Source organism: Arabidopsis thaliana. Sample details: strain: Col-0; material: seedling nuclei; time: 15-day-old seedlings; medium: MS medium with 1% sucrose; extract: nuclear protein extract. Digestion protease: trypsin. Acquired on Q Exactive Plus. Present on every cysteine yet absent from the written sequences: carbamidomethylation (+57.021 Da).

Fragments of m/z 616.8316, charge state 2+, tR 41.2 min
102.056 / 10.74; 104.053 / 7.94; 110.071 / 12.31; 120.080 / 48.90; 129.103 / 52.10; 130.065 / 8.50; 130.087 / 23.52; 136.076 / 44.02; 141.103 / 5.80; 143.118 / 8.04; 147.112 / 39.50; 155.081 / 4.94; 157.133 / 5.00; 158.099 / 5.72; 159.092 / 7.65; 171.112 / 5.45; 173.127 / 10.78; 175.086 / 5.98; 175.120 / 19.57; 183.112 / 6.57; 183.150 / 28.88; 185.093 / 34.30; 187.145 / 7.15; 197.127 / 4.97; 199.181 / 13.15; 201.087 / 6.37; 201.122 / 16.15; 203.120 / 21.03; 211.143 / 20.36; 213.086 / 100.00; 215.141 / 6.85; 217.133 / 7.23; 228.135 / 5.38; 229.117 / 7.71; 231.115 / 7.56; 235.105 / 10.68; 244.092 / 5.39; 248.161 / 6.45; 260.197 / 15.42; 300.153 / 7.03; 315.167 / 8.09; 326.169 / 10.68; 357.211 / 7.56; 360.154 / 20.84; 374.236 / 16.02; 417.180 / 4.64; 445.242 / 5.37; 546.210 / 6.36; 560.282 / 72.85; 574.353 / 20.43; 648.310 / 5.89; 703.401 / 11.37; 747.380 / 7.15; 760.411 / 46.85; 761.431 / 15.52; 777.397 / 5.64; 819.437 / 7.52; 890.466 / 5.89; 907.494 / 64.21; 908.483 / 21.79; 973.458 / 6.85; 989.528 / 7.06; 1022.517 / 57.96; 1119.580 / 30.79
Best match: IPDFGESLNLK (confident)
Molecular formula: C56H89N13O18 | Calculated monoisotopic mass: 1231.6449 Da | Error: +3.1 ppm | Bond coverage: 9 of 10 | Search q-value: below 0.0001
Annotation: 147.112 -> y(1) | 260.197 -> y(2) | 374.236 -> y(3) | 574.353 -> y(5) | 703.401 -> y(6) | 760.411 -> y(7) | 907.494 -> y(8) | 1022.517 -> y(9) | 1119.580 -> y(10) | 560.282 -> y(10) 2+ | 211.143 -> b(2) | 326.169 -> b(3) | 973.458 -> b(9) | 129.103 -> y(1)-H2O | 130.087 -> y(1)-NH3 | 357.211 -> y(3)-NH3 | 890.466 -> y(8)-NH3 | 445.242 -> y(8)-H2O 2+ | 183.150 -> a(2) | 173.127 -> int(SL-CO) | 183.112 -> int(SL-H2O) | 185.093 -> int(PD-CO) | 201.122 -> int(SL) | 213.086 -> int(PD) | 228.135 -> int(LN) | 315.167 -> int(SLN) | 360.154 -> int(PDF) | 102.056 -> imm(E) | 120.080 -> imm(F)